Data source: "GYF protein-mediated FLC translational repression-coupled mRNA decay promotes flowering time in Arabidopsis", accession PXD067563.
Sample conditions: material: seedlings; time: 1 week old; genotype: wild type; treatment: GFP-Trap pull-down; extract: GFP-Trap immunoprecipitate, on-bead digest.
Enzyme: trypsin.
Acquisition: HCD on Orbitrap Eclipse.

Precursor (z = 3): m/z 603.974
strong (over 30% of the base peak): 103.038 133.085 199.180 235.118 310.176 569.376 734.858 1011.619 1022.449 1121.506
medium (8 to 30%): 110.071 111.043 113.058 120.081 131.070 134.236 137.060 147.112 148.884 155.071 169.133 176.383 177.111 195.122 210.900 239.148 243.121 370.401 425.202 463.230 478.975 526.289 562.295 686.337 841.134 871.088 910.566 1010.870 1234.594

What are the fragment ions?
147.112 → y1
310.176 → y2
425.202 → y3
1022.449 → y8
1121.506 → y9
1234.594 → y10
686.337 → y11(2+)
734.858 → y12(2+)
199.180 → a2
463.230 → internal-IDPH
110.071 → imm. H
120.081 → imm. F

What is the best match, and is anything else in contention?
IIDPHLVSTFFDDYK
Confidence in the match: 0.99